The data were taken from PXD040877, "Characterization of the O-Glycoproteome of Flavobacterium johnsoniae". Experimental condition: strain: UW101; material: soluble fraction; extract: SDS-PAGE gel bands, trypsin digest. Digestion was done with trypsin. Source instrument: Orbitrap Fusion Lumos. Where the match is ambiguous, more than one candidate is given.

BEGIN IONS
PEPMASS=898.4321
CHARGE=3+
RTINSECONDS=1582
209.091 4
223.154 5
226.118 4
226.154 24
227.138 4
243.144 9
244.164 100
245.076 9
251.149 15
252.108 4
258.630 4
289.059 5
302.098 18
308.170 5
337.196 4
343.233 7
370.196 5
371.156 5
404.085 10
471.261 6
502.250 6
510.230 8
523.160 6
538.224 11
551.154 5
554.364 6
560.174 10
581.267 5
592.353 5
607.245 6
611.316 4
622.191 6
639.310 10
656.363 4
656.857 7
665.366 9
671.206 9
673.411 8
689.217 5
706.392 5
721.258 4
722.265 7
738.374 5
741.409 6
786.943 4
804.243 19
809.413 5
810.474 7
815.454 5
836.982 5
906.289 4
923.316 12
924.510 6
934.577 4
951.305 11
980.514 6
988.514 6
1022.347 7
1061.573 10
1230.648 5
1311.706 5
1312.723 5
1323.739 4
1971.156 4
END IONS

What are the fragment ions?
244.164 = y2, 343.233 = y3, 934.577 = y8, 786.943 = y13++, 245.076 = b2, 302.098 = b3, 538.224 = b5, 689.217 = b6, 804.243 = b7, 951.305 = b8, 1022.347 = b9, 226.154 = y2-H2O, 227.138 = y2-NH3, 671.206 = b6-H2O, 510.230 = a5, 923.316 = a8, 308.170 = int. AVH, 404.085 = int. HC[Trioxidation]D, 502.250 = int. HLHN, 551.154 = int. HC[Trioxidation]DF

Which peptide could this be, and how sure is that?
1. DEGVHC[Trioxidation]DFAVHLHNHHLVNKVPK	90%

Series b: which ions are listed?
b2, b3, b5, b6, b7, b8 and b9.

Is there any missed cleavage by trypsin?
The number of missed sites is 1: after K20.

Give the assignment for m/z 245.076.
The peak at m/z 245.076 is assigned to b2, which represents the first 2 residues (DE), charge 1+.